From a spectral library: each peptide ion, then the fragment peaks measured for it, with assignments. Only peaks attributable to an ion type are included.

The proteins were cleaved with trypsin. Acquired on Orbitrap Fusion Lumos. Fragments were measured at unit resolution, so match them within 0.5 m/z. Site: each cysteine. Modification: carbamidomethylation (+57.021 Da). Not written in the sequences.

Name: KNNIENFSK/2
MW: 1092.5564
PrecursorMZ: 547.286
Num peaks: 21
120.09 50 imm. F
129.17 286 y1-18
147.05 194 y1
216.11 165 y2-18
226.16 28 b2-17
234.14 999 y2
243.19 25 b2
329.25 52 a3
340.14 23 b3-17
381.11 30 y3
442.29 27 a4
470.23 17 b4
495.22 43 y4
599.28 19 b5
624.31 59 y5
696.32 28 b6-17
713.28 36 b6
737.33 21 y6
851.33 62 y7
860.36 12 b7
965.35 40 y8
Estimated probability: 99%

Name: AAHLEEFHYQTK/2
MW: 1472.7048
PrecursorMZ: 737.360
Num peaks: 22
110.05 888 imm. H
115.14 40 a2
129.10 104 y1-18
136.08 159 imm. Y
147.10 67 y1
230.24 51 y2-18
248.23 248 y2
262.10 243 b3-18
280.16 999 b3
358.23 145 y3-18
376.27 99 y3
393.26 216 b4
522.26 112 b5
539.29 255 y4
651.24 82 b6
657.42 149 y10-18^2+
666.74 435 y10^2+
676.31 84 y5
728.58 60 p-18^2+
798.27 104 b7
952.59 42 y7
1194.71 45 y9
Estimated probability: 99%

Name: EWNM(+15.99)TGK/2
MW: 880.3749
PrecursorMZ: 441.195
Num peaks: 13
129.16 755 y1-18
130.14 999 y1-17
147.13 344 y1
159.10 295 imm. W
186.08 130 y2-18
187.12 204 y2-17
204.12 778 y2
287.22 479 y3-18
298.17 731 b2-18
305.18 757 y3
412.15 638 b3-18
452.16 309 y4
566.25 936 y5
Estimated probability: 99%